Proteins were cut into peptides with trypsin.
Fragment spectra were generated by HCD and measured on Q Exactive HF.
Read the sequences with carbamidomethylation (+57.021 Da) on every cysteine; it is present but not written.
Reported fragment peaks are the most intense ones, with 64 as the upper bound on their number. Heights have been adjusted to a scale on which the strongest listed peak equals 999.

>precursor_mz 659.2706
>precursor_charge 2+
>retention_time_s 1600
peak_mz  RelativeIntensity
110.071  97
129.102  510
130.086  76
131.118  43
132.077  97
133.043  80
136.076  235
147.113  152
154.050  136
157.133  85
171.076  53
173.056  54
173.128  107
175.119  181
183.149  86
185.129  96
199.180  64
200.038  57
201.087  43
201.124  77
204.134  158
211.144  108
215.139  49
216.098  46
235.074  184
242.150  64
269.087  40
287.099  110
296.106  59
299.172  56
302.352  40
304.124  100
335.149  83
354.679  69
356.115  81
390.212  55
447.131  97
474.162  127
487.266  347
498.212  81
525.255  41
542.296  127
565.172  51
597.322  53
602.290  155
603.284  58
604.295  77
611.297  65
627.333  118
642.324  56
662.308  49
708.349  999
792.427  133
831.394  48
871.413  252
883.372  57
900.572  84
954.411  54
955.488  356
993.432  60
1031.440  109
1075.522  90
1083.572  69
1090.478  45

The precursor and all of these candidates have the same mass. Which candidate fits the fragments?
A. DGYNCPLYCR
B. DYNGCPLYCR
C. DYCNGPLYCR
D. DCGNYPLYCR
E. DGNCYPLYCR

Choose E, DGNCYPLYCR.

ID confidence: very high, 99%
Ions assigned: y5 (708.349), y6 (871.413), imm Y (136.076), y1 (175.119), b3 (287.099), y7 (1031.440), b4 (447.131), y2 (335.149), y3 (498.212), imm C(cam) (133.043), y5 2+ (354.679), y4 (611.297), b2 (173.056), b3-H2O (269.087)